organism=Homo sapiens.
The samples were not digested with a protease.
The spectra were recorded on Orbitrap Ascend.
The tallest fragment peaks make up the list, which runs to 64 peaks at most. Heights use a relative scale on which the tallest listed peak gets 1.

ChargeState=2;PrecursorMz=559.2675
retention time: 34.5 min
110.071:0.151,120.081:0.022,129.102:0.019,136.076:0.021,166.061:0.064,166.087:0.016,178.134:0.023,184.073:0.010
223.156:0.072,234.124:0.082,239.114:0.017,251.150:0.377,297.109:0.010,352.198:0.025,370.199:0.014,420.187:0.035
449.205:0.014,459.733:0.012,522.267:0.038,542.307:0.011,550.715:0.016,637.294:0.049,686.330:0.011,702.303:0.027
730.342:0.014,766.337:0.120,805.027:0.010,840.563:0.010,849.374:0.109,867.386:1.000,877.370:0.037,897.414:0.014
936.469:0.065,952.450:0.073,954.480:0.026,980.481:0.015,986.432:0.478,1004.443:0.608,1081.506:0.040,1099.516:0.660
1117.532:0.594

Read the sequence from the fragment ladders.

Precursor at m/z 559.2675 and 2+, hence neutral mass 1116.520 Da.

Reading from the C-terminal end, the y series starts at water plus a proton (19.018):
y1 166.087: +147.069 = F
y? 522.267: +356.180 = an unassigned stretch
y? 637.294: +115.027 = D
y? 766.337: +129.043 = E
y? 867.386: +101.049 = T
y? 1004.443: +137.057 = H
From the end of the y ladder to the whole peptide (MH+): 113.08 = L/I

b fragments, read from the N-terminus, starting with one proton (1.007):
b2 251.150: +250.143 = tentatively H + L/I, order unknown
b3 352.198: +101.048 = T
b? 952.450: +600.252 = an unassigned stretch
From: last b ion; to: whole peptide (MH+ - H2O); difference: 147.07 = F

So far the sequence reads LHTED[356.180 Da]F, with masses in place of the unread parts. Each L may be isoleucine.

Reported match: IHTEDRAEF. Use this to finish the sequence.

RAE accounts for the 356.180 gap (calc. 356.181).
Its calculated mass is 1116.520 Da, and the precursor gives 1116.520.

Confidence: almost certain
Peaks accounted for: 166.087 -> y1, 522.267 -> y4, 637.294 -> y5, 766.337 -> y6, 867.386 -> y7, 1004.443 -> y8, 251.150 -> b2, 352.198 -> b3, 952.450 -> b8, 849.374 -> y7-H2O, 986.432 -> y8-H2O, 223.156 -> a2, 1117.532 -> precursor, 239.114 -> HT internal, 110.071 -> immonium H, 120.081 -> immonium F